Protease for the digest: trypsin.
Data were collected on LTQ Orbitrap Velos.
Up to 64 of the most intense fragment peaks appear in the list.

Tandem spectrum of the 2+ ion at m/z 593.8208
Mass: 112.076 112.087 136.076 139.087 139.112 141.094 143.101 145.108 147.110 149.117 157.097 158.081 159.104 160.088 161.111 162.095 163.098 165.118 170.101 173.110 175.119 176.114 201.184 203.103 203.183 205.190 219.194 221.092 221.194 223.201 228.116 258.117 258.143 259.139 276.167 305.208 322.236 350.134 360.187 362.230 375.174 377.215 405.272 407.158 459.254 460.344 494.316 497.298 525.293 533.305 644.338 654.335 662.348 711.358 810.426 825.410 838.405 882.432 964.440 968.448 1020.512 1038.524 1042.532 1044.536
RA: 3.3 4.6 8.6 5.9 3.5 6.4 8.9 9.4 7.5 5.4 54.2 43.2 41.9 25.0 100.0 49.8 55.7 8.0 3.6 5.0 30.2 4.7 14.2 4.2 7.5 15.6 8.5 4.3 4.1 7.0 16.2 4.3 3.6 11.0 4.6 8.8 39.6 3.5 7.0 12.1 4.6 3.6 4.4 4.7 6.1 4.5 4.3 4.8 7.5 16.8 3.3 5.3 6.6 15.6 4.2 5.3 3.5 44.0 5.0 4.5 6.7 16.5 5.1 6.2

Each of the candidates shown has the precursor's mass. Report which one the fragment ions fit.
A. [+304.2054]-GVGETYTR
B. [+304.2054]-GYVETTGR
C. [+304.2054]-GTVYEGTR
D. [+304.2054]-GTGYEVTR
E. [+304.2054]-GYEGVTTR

The answer is E. Matched b and y ions per candidate: 4 for A, 5 for B, 4 for C, 4 for D and 11 for E.

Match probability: 0.99
Peak labels:
175.119: y1
276.167: y2
377.215: y3
533.305: y5
662.348: y6
825.410: y7
362.230: b1
525.293: b2
654.335: b3
711.358: b4
810.426: b5
259.139: y2-NH3
360.187: y3-NH3
459.254: y4-NH3
644.338: y6-H2O
497.298: a2
112.087: R-NH3 immonium
136.076: Y immonium